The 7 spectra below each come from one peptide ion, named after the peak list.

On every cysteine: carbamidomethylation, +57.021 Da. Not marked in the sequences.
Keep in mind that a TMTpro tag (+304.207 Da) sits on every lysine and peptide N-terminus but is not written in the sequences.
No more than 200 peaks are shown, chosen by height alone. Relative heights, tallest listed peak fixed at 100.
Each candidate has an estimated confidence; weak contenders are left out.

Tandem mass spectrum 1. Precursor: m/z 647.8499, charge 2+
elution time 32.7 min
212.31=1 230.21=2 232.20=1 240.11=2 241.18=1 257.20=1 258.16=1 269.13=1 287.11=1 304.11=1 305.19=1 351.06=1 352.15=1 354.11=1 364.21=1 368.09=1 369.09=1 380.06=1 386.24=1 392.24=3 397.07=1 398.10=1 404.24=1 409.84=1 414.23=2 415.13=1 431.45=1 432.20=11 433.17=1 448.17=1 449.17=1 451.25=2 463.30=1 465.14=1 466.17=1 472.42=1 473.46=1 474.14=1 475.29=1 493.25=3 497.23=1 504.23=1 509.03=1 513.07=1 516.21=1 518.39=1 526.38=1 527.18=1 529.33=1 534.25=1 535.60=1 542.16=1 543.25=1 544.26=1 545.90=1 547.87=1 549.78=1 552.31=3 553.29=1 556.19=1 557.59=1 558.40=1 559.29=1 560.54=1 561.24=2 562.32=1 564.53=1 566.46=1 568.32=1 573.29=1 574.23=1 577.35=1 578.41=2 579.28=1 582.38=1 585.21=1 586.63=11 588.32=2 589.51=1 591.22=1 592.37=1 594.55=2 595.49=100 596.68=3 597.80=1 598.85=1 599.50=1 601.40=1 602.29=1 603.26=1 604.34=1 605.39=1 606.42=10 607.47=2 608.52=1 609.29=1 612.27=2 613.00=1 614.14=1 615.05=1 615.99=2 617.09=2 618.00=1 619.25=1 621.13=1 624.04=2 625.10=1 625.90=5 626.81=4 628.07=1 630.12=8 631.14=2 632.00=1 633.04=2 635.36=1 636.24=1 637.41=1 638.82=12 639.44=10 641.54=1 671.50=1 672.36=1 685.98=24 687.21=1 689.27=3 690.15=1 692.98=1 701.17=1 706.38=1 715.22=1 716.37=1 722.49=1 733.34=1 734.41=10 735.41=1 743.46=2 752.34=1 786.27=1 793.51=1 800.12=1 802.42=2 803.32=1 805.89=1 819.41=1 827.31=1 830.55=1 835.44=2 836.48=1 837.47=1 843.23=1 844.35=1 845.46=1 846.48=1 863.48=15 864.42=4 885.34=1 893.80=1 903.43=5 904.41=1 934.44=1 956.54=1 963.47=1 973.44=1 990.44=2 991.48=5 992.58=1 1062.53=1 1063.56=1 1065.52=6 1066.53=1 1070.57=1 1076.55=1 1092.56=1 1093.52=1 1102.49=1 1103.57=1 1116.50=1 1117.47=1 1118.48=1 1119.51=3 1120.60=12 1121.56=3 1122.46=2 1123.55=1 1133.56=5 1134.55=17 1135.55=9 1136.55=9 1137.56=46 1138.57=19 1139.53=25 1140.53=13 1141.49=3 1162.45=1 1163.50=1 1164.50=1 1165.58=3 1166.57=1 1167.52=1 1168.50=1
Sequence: STIQEQER, 0.99
Assigned peaks: 392.24 -> b1; 432.20 -> y3; 433.17 -> y3 isotope; 493.25 -> b2; 578.41 -> a3; 588.32 -> b3-H2O; 589.51 -> b3-H2O isotope; 606.42 -> b3; 607.47 -> b3 isotope; 638.82 -> precursor-H2O 2+; 689.27 -> y5; 690.15 -> y5 isotope; 734.41 -> b4; 735.41 -> b4 isotope; 802.42 -> y6; 803.32 -> y6 isotope; 863.48 -> b5; 864.42 -> b5 isotope; 903.43 -> y7; 904.41 -> y7 isotope; 991.48 -> b6; 992.58 -> b6 isotope; 1120.60 -> b7; 1121.56 -> b7 isotope

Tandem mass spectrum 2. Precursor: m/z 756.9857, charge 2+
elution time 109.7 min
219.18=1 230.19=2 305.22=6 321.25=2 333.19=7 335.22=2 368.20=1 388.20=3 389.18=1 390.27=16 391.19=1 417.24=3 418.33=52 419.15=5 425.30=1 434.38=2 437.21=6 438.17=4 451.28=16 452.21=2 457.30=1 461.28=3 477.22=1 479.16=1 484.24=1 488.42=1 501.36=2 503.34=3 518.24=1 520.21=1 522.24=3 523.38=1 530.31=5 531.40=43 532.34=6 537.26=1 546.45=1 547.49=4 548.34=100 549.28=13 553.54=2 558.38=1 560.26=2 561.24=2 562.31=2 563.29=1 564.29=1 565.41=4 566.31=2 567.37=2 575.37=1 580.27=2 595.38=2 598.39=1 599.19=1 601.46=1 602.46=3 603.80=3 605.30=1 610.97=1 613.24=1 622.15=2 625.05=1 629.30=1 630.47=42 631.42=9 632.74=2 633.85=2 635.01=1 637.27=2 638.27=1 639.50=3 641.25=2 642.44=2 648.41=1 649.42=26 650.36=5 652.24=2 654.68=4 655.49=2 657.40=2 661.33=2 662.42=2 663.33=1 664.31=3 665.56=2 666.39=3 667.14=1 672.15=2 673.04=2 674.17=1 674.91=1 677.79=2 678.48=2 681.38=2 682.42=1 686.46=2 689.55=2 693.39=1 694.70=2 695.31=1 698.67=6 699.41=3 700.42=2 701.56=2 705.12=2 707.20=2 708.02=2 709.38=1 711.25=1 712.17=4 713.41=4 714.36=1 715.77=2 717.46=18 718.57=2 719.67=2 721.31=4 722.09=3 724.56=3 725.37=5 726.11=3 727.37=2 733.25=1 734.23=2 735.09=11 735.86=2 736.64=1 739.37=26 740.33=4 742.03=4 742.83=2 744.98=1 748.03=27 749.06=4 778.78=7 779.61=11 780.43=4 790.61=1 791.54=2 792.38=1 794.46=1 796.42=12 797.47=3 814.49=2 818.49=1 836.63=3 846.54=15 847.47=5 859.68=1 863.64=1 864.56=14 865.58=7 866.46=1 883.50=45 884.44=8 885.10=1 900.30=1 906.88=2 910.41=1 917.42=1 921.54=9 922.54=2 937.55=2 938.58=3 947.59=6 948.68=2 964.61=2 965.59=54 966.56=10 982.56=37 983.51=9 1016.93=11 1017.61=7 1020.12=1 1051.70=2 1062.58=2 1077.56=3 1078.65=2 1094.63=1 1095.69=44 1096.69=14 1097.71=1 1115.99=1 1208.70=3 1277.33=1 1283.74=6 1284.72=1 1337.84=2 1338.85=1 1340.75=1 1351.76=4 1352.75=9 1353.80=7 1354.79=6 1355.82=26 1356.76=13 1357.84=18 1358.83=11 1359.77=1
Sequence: IIVSFTPK, 0.99
Assigned peaks: 390.27 -> a1; 418.33 -> b1; 419.15 -> b1 isotope; 451.28 -> y1; 452.21 -> y1 isotope; 503.34 -> a2; 530.31 -> y2-H2O; 531.40 -> b2; 532.34 -> b2 isotope; 548.34 -> y2; 549.28 -> y2 isotope; 602.46 -> a3; 630.47 -> b3; 649.42 -> y3; 650.36 -> y3 isotope; 699.41 -> b4-H2O; 717.46 -> b4; 718.57 -> b4 isotope; 748.03 -> precursor-H2O 2+; 796.42 -> y4; 797.47 -> y4 isotope; 846.54 -> b5-H2O; 847.47 -> b5-H2O isotope; 864.56 -> b5; 883.50 -> y5; 884.44 -> y5 isotope; 937.55 -> a6; 947.59 -> b6-H2O; 948.68 -> b6-H2O isotope; 964.61 -> y6-H2O; 965.59 -> b6; 966.56 -> b6 isotope; 982.56 -> y6; 983.51 -> y6 isotope; 1077.56 -> y7-H2O; 1095.69 -> y7; 1096.69 -> y7 isotope

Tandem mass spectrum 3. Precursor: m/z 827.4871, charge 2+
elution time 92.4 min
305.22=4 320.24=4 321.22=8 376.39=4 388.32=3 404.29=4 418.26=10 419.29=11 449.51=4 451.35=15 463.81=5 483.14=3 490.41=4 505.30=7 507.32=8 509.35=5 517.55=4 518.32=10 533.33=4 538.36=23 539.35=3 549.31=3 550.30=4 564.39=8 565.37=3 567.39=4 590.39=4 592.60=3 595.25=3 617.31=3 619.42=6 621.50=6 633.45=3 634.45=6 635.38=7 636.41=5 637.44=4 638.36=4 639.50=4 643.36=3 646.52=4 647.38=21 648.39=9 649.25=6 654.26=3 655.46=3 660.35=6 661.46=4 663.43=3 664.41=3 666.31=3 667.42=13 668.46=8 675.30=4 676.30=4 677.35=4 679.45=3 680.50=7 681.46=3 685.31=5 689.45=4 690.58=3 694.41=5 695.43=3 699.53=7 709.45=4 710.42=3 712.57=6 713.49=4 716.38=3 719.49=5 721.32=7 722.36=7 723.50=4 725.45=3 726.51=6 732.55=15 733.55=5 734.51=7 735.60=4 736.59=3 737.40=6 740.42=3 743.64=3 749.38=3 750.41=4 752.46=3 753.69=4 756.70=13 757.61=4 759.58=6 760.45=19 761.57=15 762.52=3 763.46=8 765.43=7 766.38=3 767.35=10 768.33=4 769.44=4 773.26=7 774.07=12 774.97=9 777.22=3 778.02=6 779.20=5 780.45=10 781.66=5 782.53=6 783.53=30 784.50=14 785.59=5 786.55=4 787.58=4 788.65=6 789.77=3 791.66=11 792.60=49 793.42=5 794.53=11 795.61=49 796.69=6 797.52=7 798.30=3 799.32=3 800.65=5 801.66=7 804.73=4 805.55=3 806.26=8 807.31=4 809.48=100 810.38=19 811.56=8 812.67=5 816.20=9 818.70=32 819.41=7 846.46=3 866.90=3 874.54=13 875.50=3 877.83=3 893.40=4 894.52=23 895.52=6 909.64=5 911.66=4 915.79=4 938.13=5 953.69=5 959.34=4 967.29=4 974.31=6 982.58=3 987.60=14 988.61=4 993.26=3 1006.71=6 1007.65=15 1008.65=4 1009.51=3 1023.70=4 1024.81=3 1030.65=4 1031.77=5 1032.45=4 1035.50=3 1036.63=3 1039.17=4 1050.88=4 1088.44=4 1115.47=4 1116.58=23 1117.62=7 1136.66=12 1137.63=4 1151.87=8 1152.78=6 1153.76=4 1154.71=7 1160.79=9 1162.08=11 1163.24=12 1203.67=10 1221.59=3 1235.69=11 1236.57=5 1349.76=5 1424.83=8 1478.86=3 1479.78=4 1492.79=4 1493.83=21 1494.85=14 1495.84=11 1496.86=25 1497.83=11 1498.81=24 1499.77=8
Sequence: NVEINLESK, 0.99
Assigned peaks: 419.29 -> b1; 451.35 -> y1; 518.32 -> b2; 538.36 -> y2; 539.35 -> y2 isotope; 619.42 -> a3; 647.38 -> b3; 648.39 -> b3 isotope; 667.42 -> y3; 760.45 -> b4; 780.45 -> y4; 818.70 -> precursor-H2O 2+; 874.54 -> b5; 875.50 -> b5 isotope; 894.52 -> y5; 895.52 -> y5 isotope; 987.60 -> b6; 988.61 -> b6 isotope; 1007.65 -> y6; 1008.65 -> y6 isotope; 1116.58 -> b7; 1117.62 -> b7 isotope; 1136.66 -> y7; 1137.63 -> y7 isotope; 1203.67 -> b8; 1235.69 -> y8; 1236.57 -> y8 isotope

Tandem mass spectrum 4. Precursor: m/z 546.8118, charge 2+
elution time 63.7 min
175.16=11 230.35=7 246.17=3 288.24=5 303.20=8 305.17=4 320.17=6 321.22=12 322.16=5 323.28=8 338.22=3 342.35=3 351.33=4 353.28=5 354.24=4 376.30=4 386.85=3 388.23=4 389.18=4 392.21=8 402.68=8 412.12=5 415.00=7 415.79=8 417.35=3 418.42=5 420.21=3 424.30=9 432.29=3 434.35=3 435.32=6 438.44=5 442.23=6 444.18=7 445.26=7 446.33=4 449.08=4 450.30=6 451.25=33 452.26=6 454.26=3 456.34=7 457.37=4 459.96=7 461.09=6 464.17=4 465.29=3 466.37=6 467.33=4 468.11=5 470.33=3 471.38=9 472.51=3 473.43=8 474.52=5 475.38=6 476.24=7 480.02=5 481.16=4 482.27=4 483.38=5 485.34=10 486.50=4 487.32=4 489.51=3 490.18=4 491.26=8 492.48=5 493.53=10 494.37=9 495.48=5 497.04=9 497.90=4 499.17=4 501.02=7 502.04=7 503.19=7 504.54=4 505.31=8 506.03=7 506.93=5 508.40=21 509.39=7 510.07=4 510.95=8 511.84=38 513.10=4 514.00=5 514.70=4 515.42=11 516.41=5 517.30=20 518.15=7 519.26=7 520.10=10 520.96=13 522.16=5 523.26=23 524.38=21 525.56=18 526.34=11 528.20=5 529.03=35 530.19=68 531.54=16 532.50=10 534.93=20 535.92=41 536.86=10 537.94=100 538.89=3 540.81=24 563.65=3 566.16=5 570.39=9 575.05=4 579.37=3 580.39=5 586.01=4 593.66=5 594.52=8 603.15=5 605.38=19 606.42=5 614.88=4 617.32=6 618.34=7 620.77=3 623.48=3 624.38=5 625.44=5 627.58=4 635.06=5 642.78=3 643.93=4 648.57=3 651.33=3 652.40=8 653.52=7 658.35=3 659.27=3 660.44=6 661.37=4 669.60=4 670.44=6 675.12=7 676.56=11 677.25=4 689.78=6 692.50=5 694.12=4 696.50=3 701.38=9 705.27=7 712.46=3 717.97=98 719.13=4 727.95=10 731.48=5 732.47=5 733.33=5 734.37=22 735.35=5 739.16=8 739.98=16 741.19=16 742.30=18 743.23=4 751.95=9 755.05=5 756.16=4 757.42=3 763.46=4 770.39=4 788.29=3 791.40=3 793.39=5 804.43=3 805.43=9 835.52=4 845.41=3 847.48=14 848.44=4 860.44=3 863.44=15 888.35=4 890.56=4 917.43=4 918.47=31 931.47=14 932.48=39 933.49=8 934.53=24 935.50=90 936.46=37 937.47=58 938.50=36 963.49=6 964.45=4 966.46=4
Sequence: SMPNLAR, 0.90
Assigned peaks: 175.16 -> y1; 246.17 -> y2; 392.21 -> b1; 523.26 -> b2; 537.94 -> precursor-H2O 2+; 570.39 -> y5; 701.38 -> y6; 734.37 -> b4; 735.35 -> b4 isotope; 847.48 -> b5; 848.44 -> b5 isotope; 918.47 -> b6

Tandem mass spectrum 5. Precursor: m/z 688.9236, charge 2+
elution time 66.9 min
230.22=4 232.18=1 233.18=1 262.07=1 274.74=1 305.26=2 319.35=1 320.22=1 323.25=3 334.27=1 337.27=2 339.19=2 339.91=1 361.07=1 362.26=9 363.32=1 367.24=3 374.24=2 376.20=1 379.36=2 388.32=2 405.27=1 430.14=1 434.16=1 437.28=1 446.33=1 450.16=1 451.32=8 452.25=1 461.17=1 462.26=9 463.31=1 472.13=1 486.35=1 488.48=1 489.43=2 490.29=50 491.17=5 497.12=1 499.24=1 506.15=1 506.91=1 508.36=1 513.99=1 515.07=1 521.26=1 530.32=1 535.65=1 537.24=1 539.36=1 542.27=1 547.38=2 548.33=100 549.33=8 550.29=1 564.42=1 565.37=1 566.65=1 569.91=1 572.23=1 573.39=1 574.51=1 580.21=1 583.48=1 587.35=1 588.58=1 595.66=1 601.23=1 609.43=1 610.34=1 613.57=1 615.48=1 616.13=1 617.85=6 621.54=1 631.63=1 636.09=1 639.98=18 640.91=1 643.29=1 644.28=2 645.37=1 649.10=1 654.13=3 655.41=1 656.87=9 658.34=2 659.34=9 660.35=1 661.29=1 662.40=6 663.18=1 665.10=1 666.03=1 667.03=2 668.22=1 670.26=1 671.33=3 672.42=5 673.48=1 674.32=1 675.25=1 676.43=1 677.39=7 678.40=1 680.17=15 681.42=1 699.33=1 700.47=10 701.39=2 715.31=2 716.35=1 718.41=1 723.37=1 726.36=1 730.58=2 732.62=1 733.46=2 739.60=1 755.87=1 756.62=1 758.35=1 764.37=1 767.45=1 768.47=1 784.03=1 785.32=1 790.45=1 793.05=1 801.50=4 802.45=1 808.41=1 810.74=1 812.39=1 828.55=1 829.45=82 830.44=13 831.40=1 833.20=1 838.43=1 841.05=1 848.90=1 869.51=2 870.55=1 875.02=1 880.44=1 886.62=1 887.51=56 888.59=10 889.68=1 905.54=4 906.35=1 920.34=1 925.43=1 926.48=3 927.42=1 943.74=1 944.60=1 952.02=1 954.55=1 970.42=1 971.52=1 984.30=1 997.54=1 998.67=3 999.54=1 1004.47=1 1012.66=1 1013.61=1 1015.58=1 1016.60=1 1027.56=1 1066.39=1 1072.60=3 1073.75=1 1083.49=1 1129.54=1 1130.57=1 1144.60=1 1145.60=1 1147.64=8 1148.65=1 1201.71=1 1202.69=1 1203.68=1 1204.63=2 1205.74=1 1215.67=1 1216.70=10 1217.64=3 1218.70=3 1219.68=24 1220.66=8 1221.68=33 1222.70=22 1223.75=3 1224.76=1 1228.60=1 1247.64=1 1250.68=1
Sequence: GQPLEPK, 0.99
Assigned peaks: 362.26 -> b1; 363.32 -> b1 isotope; 451.32 -> y1; 452.25 -> y1 isotope; 462.26 -> a2; 490.29 -> b2; 491.17 -> b2 isotope; 548.33 -> y2; 549.33 -> y2 isotope; 659.34 -> y3-H2O; 660.35 -> y3-H2O isotope; 672.42 -> a4; 677.39 -> y3; 678.40 -> y3 isotope; 680.17 -> precursor-H2O 2+; 700.47 -> b4; 701.39 -> b4 isotope; 801.50 -> a5; 829.45 -> b5; 830.44 -> b5 isotope; 869.51 -> y5-H2O; 870.55 -> y5-H2O isotope; 887.51 -> y5; 888.59 -> y5 isotope; 926.48 -> b6; 927.42 -> b6 isotope; 998.67 -> y6-NH3; 999.54 -> y6-NH3 isotope

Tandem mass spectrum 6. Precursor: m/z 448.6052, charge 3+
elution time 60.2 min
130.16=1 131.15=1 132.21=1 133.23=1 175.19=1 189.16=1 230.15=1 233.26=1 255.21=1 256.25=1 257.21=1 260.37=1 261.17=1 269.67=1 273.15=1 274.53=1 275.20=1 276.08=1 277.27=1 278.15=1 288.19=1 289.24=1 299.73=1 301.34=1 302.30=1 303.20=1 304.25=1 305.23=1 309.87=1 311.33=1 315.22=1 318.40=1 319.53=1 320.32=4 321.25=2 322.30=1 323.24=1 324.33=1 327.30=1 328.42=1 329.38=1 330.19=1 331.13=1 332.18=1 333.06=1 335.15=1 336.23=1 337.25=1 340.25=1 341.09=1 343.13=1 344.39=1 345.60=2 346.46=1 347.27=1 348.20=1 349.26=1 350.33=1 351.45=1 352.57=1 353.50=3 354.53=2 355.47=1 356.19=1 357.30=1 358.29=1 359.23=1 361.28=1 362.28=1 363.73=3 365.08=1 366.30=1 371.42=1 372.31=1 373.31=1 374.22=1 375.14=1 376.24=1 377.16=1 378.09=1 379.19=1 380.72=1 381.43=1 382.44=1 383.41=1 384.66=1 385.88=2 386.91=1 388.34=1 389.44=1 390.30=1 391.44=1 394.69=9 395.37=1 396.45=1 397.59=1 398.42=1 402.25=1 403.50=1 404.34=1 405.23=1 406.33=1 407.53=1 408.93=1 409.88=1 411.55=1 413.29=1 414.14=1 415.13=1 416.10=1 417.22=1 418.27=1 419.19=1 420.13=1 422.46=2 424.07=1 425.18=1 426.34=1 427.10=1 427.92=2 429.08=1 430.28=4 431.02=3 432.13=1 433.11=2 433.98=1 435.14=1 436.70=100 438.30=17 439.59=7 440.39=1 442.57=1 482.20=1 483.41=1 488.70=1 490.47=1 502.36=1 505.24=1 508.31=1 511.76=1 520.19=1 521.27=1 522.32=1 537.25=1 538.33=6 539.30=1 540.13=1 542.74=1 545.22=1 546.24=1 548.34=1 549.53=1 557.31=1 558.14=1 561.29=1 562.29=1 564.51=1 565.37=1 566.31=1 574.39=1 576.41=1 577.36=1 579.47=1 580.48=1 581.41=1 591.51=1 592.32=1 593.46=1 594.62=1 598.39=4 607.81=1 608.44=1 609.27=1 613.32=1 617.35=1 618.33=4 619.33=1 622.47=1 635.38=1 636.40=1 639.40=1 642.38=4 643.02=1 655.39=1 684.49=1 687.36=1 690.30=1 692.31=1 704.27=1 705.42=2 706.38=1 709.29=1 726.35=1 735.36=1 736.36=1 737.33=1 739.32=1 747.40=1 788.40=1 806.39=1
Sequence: EAISTSK, 0.90
Assigned peaks: 320.32 -> y3 2+; 353.50 -> b4 2+; 363.73 -> y4 2+; 394.69 -> b5-H2O 2+; 438.30 -> b6-H2O 2+; 538.33 -> y2; 539.30 -> y2 isotope; 618.33 -> b3; 619.33 -> b3 isotope

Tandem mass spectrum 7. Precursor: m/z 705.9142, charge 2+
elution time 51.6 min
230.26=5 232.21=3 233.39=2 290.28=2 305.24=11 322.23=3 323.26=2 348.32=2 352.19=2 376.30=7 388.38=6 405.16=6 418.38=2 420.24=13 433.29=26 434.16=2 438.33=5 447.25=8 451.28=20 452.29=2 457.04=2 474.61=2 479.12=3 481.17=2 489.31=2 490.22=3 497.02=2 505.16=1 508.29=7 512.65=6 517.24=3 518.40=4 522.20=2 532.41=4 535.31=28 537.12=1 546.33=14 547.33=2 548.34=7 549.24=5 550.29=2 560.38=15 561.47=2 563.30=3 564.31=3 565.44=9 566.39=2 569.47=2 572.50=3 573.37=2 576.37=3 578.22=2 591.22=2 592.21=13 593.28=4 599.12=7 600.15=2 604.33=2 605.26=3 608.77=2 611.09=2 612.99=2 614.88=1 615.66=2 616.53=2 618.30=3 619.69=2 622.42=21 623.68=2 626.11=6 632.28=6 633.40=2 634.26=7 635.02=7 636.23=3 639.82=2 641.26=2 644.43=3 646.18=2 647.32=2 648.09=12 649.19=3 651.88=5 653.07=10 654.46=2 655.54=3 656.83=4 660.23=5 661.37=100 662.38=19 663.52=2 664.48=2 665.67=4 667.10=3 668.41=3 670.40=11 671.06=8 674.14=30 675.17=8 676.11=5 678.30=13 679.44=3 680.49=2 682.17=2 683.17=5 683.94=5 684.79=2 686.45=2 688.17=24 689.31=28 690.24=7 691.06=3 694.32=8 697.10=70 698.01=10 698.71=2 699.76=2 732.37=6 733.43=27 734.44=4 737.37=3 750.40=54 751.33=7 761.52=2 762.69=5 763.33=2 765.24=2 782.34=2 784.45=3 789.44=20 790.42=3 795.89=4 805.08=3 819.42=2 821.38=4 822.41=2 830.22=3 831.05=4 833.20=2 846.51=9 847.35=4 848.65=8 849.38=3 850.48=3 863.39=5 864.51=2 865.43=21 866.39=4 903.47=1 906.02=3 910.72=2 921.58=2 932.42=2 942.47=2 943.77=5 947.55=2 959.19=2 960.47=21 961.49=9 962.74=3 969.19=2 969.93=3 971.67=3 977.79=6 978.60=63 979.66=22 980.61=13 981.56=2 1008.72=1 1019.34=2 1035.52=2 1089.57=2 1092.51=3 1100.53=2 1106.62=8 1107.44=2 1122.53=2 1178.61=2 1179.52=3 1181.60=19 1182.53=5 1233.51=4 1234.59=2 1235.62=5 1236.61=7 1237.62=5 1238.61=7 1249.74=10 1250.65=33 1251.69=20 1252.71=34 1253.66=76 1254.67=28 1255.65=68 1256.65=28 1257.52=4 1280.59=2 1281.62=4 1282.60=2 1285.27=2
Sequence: QLDQGNK, 0.99
Assigned peaks: 433.29 -> b1; 434.16 -> b1 isotope; 451.28 -> y1; 452.29 -> y1 isotope; 518.40 -> a2; 546.33 -> b2; 548.34 -> y2-NH3; 565.44 -> y2; 566.39 -> y2 isotope; 622.42 -> y3; 644.43 -> b3-NH3; 661.37 -> b3; 662.38 -> b3 isotope; 697.10 -> precursor-H2O 2+; 733.43 -> y4-NH3; 734.44 -> y4-NH3 isotope; 750.40 -> y4; 751.33 -> y4 isotope; 789.44 -> b4; 790.42 -> b4 isotope; 846.51 -> b5; 865.43 -> y5; 866.39 -> y5 isotope; 942.47 -> b6-H2O; 960.47 -> b6; 978.60 -> y6; 979.66 -> y6 isotope

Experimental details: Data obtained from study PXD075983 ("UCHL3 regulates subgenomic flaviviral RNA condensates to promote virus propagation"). Derived from Homo sapiens. Experimental condition: strain: HEK293; material: streptavidin pulldown of cell lysate; extract: biotinylated proteins (BASU proximity labelling, streptavidin enrichment); mixed conditions: ZIKV sfRNA-BoxB or control RNA motif, Zika virus or mock infection. Proteolysis was carried out with trypsin. The measurements used Q Exactive HF as the mass spectrometer and CID for fragmentation. Fragment tolerance: 0.5 m/z.